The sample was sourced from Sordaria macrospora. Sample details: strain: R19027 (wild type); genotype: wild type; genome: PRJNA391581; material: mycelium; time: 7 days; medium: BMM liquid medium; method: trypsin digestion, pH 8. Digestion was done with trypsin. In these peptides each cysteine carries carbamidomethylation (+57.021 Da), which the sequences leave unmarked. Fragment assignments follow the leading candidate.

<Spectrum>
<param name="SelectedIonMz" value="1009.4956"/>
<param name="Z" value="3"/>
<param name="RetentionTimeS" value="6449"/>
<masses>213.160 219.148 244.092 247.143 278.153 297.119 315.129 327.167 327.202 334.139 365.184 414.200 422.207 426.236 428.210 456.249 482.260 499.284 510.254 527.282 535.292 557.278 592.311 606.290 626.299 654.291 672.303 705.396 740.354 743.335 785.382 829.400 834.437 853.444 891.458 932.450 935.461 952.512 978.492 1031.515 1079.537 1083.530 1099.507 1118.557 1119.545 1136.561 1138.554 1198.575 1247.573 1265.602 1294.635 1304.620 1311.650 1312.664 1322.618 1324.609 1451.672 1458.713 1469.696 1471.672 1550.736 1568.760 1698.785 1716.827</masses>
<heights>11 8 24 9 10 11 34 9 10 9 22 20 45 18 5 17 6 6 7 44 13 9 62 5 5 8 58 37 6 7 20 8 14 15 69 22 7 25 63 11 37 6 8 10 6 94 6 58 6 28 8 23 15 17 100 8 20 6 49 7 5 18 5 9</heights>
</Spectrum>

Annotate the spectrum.
1322.618 = y14 | 1136.561 = y12 | 891.458 = y9 | 978.492 = y10 | 592.311 = y6 | 1198.575 = b11 | 672.303 = PTQVMD internal | 1469.696 = y15 | 422.207 = y4 | 527.282 = b5 | 705.396 = y7 | 1079.537 = y11 | 315.129 = NEA internal | 1265.602 = y13 | 952.512 = b9 | 244.092 = NE internal | 1304.620 = y14-H2O | 365.184 = y3 | 1451.672 = y15-H2O | 1568.760 = y16 | 426.236 = PTQV internal | 456.249 = b4 | 1312.664 = b12 isotope | 853.444 = b8 | 1311.650 = b12 | 834.437 = y8 | 535.292 = y5 | 213.160 = b2 | 297.119 = NEA-H2O internal | 327.202 = b3 | 278.153 = y2 | 1118.557 = y12-H2O | 334.139 = FGE internal | 557.278 = PTQVM internal | 247.143 = FV internal | 327.167 = PTQ internal | 1294.635 = b12-NH3 | 219.148 = FV-CO internal | 510.254 = b5-NH3 | 499.284 = a5 | 1550.736 = y16-H2O

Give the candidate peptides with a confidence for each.
1. VINEAPTQVMDIFVFGEGTSGELGLGSMK, probability 99%

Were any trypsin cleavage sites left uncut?
Missed cleavages: none.

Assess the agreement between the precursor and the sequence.
theoretical_mz=1009.4998; error=-4.2 ppm.